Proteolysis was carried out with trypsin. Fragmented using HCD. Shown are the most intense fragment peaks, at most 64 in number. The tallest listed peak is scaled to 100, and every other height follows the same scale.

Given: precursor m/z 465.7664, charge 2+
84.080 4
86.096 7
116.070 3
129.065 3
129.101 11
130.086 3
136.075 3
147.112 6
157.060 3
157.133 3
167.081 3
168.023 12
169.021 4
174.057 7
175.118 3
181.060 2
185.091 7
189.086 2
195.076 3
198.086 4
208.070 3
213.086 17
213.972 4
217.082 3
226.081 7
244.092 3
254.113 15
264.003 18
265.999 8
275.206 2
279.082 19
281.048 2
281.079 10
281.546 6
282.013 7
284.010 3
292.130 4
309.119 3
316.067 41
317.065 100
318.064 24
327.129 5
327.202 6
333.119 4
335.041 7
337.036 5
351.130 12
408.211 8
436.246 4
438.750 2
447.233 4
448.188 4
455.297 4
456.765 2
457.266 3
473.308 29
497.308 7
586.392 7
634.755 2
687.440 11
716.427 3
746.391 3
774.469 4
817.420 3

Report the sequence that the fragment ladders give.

A precursor at m/z 465.7664 with charge 2+ means a neutral mass of 929.518 Da.

Start at 19.018 (water plus a proton) and follow the y series from the C-terminus:
y1 147.112: +128.094 = K
y2 275.206: +128.094 = K
y4 473.308: +198.102 = maybe P + T; order not shown
y5 586.392: +113.084 = L/I
y6 687.440: +101.048 = T
y7 774.469: +87.029 = S
Subtracting the last y ion from MH+: 156.06 = N with the terminal +42.01

b ladder (N-terminus first), start = proton (1.007):
b1 157.060: +156.053 = N with the terminal +42.01
b2 244.092: +87.032 = S

Sequence with mass gaps: (ac)-NSTL[198.102 Da]KK. Any L could be I.

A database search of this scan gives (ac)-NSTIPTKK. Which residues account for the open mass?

The gap of 198.102 is PT, calculated 198.100.
Whole peptide: calculated 929.518 Da, measured 929.518.

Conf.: 0.90
Annotation:
- 147.112: y1
- 275.206: y2
- 473.308: y4
- 586.392: y5
- 687.440: y6
- 774.469: y7
- 157.060: b1
- 244.092: b2
- 129.101: y1-H2O
- 130.086: y1-NH3
- 455.297: y4-H2O
- 226.081: b2-H2O
- 327.129: b3-H2O
- 129.065: a1
- 456.765: precursor-H2O²⁺
- 84.080: imm. K-NH3
- 86.096: imm. L/I